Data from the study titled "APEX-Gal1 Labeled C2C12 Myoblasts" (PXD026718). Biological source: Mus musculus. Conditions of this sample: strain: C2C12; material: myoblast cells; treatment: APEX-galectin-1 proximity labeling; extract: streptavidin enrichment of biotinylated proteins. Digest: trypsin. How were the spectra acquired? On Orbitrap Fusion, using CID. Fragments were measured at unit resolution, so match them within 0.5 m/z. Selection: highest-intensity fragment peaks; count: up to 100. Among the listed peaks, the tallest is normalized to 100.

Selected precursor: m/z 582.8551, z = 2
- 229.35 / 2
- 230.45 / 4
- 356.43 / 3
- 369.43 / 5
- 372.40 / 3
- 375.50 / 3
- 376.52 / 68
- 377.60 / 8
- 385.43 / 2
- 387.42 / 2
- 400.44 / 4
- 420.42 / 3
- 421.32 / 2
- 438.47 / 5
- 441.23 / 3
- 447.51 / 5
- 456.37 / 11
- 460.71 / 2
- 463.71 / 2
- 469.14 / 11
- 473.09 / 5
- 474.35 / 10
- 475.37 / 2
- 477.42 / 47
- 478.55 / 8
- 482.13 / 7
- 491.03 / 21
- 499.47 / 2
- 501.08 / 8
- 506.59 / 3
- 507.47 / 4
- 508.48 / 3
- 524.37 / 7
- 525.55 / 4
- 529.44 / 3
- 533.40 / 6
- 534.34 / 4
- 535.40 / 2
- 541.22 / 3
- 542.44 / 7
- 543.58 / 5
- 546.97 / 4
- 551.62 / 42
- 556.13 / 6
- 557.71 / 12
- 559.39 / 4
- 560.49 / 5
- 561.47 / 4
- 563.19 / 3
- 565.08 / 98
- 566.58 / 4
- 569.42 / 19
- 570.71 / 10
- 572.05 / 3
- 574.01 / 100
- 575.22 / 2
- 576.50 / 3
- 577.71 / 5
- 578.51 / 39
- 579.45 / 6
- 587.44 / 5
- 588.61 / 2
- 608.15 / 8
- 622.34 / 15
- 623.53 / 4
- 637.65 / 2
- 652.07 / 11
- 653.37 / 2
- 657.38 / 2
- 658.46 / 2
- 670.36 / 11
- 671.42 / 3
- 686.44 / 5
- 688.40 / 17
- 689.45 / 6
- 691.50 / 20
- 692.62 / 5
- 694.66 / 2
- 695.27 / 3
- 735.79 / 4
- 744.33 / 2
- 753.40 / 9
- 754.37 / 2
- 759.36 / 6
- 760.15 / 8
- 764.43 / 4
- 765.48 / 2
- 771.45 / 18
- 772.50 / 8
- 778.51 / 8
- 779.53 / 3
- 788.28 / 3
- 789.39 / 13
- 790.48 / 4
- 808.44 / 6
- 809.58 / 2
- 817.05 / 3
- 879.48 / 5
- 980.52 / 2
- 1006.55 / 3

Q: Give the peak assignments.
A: y1 = 376.52, y2 = 477.42, y3 = 578.51, y4 = 691.50, y5 = 778.51, y7²⁺ = 491.03, b4 = 387.42, b5 = 474.35, b6 = 587.44, b7 = 688.40, b8 = 789.39, b5-H2O = 456.37, b6-H2O = 569.42, b7-H2O = 670.36, b8-H2O = 771.45, precursor-H2O²⁺ = 574.01, y1 iso1 = 377.60, b5 iso1 = 475.37, y2 iso1 = 478.55, y3 iso1 = 579.45, b6 iso1 = 588.61, b7-H2O iso1 = 671.42, b7 iso1 = 689.45, y4 iso1 = 692.62, b8-H2O iso1 = 772.50, y5 iso1 = 779.53, b8 iso1 = 790.48

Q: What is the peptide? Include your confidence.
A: AITTSLTTK(tmt), confident, 99%

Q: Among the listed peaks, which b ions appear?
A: b4, b5, b6, b7 and b8.

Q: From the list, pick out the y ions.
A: y1, y2, y3, y4, y5 and y7.

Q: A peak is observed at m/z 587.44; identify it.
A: The peak at m/z 587.44 belongs to b6, i.e. the first 6 residues (AITTSL), charge 1+.

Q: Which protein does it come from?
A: UDP-glucose:glycoprotein glucosyltransferase 1 (Uggt1, Q6P5E4), residues 46 to 54.